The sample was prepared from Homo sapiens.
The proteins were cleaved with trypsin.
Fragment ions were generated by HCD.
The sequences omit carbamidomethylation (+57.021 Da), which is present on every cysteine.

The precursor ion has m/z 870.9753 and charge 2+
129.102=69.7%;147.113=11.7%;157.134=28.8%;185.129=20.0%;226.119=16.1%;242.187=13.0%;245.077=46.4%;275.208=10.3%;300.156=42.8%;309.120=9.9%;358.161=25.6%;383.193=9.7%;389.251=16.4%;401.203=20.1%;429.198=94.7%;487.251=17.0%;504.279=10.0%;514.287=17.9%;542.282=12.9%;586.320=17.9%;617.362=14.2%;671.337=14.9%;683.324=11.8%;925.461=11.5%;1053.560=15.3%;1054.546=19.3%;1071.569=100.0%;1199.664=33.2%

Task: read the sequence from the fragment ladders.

The neutral mass is 1739.936 Da for the 2+ precursor at m/z 870.9753.

We read the y series from the C-terminus, starting from water plus a proton (19.018):
y1 147.113: +128.095 = K
y2 275.208: +128.095 = K
y3 389.251: +114.043 = N
y4 504.279: +115.028 = possibly D
y5 617.362: +113.083 = L/I
y(n) 1071.569: +454.207 = unidentified residues
y(n) 1199.664: +128.095 = K
From the last y ion to the intact peptide (MH+): 541.28 = unidentified residues

Stepping through the b ions from the N-terminus, beginning from a proton (1.007):
b2 185.129: +184.122 = tentatively A + L/I, order unknown
b3 300.156: +115.027 = D
b4 429.198: +129.042 = E
b5 542.282: +113.084 = L/I

Partial sequence: {184.122}DELK{454.207}L{115.028}NKK. Leu and Ile weigh the same, so both are written L.

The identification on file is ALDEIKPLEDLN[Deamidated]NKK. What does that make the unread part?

The gap of 184.122 is AL, calculated 184.121.
The gap of 454.207 is PLED, calculated 454.206.
The gap of 115.028 is N[Deamidated], calculated 115.027.
Peptide mass: 1739.931 Da (calculated).

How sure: 0.90
Competing matches: ALDEIKPLEDLNN[Deamidated]KK, 0.05
What each peak is (best match): y1 (147.113); y2 (275.208); y3 (389.251); y4 (504.279); y5 (617.362); y9 (1071.569); y10 (1199.664); b2 (185.129); b3 (300.156); b4 (429.198); b5 (542.282); y1-H2O (129.102); y4-NH3 (487.251); y9-H2O (1053.560); y9-NH3 (1054.546); a2 (157.134); a4 (401.203); a5 (514.287); int(IK) (242.187); int(DE) (245.077); int(LDE) (358.161); int(PLEDLN[Deamidated]) (683.324)